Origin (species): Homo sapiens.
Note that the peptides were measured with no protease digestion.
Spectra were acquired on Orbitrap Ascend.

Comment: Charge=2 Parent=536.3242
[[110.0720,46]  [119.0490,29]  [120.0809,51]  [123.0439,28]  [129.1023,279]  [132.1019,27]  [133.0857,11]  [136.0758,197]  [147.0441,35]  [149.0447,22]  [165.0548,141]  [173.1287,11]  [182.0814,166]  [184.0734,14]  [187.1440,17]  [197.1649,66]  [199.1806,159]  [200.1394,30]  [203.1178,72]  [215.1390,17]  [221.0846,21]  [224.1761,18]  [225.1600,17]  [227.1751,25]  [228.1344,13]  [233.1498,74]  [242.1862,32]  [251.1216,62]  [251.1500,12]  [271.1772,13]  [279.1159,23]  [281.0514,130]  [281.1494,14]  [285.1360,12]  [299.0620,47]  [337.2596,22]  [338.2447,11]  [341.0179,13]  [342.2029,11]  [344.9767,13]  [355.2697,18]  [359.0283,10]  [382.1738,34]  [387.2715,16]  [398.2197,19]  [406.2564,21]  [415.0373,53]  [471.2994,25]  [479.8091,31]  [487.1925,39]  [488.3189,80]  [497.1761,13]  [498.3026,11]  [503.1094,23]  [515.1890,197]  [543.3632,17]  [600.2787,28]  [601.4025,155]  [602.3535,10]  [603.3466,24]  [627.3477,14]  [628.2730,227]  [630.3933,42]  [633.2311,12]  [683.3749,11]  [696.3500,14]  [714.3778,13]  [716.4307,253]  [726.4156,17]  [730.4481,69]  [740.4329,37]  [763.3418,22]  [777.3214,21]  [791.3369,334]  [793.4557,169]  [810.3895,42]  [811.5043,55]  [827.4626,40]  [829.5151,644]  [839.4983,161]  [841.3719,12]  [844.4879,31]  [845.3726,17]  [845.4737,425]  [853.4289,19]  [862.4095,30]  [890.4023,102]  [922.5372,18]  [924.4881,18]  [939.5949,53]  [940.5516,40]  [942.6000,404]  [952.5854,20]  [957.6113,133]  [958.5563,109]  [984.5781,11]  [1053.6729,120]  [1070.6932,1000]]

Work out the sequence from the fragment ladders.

Converting the precursor at m/z 536.3242 (2+) to neutral mass gives 1070.634 Da.

Beginning at water plus a proton (19.018), read the y ions from the C-terminus:
y1 132.1019: +113.0841 = L/I
y2 233.1498: +101.0479 = T
y? 601.4025: +368.2527 = a gap that this step does not resolve
y? 730.4481: +129.0456 = E
y? 845.4737: +115.0256 = D
y? 958.5563: +113.0826 = L/I
Gap from the last y ion to MH+: 113.08 = L/I

From a start of one proton (1.007), the b ions read from the N-terminal end:
b2 227.1751: +226.1678 = maybe L/I + L/I
b3 342.2029: +115.0278 = D
b5 627.3477: +285.1448 = a gap that fits E + R, or V + W (order open)
b6 740.4329: +113.0852 = L/I
b7 839.4983: +99.0654 = V
b8 940.5516: +101.0533 = T
Gap between the last b ion and the whole peptide (MH+, less water): 113.08 = L/I

From b 627.3477, y 601.4025 and the neutral mass: 156.10 = R

The peptide LLDERLVTL is the match, with a theoretical mass of 1070.634 Da. Note that the steps do not separate L from I.

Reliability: firm, 99%
Annotated peaks:
* 132.1019 = y1
* 199.1806 = a2
* 215.1390 = y2-H2O
* 227.1751 = b2
* 233.1498 = y2
* 342.2029 = b3
* 601.4025 = y5
* 627.3477 = b5
* 730.4481 = y6
* 740.4329 = b6
* 811.5043 = a7
* 827.4626 = y7-H2O
* 839.4983 = b7
* 845.4737 = y7
* 922.5372 = b8-H2O
* 940.5516 = b8
* 958.5563 = y8
Probable second peptide in the scan: KILDLTRVL (2+, m/z 535.85): b2 242.1862, b3 355.2697, y3 387.2715, y4 488.3189, y6 716.4307, y7 829.5151, b8 939.5949, y8 942.6000